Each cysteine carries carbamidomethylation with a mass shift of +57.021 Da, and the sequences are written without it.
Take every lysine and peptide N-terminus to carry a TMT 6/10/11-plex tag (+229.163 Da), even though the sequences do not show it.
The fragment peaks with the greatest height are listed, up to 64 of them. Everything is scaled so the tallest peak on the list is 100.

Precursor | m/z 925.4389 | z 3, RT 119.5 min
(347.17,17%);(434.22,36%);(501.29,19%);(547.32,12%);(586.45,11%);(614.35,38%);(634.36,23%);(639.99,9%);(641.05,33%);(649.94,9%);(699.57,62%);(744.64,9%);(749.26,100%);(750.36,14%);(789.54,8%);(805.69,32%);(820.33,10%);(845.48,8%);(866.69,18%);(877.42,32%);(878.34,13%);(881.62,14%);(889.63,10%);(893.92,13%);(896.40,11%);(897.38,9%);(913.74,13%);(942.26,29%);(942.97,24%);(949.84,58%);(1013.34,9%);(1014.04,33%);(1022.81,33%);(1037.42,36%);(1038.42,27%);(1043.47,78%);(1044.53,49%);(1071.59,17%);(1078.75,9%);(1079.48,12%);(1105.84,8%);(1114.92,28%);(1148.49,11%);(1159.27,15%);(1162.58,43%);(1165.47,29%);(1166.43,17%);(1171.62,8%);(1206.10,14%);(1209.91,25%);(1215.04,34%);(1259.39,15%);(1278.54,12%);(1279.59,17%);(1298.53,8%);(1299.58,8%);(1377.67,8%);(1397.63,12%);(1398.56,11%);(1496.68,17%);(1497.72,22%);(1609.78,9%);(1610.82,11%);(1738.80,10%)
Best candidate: VM[+15.9949]EM[+15.9949]YQPSAVVLQCGADSLSGDR
Confidence: very high, 99%
Mods: oxidation on M2 and oxidation on M4 | Elemental formula: C112[13C]4H189N30[15N]O41S3 | Monoisotopic mass: 2773.2924 Da | Precursor error: +0.9 ppm | Explained intensity: 65% | Bonds covered: 14 of 22 | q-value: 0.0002
Labelled peaks:
y3: 347.17
y4: 434.22
y5: 547.32
b8^2: 614.35
y6: 634.36
y12^2: 639.99
b9^2: 649.94
b10^2: 699.57
y7: 749.26
y7 13C: 750.36
b12^2: 805.69
y8: 820.33
y17^2: 866.69
y9: 877.42
y9 13C: 878.34
b14^2: 949.84
b16^2: 1013.34
y10: 1037.42
y10 13C: 1038.42
b6: 1043.47
b6 13C: 1044.53
b18^2: 1114.92
y11-NH3: 1148.49
y11: 1165.47
y11 13C: 1166.43
b20^2: 1215.04
y12: 1278.54
b9: 1298.53
b9 13C: 1299.58
y13: 1377.67
b10: 1397.63
b10 13C: 1398.56
b11: 1496.68
b12: 1609.78
b12 13C: 1610.82

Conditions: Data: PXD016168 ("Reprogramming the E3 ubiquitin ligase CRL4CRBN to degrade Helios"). Sample species: Homo sapiens. Experimental condition: run type: fraction series; strain: Jurkat; material: cells; health: T-cell acute lymphoblastic leukemia cell line; time: 4 hours; tmt channels: vehicle (DMSO) x3, ALV1 1 µM, ALV2 1 µM; fraction: 1. Proteins were subjected to digestion with trypsin. MS/MS on Orbitrap Fusion Lumos, fragmentation by CID. MS2 resolution: low (0.5 m/z tolerance).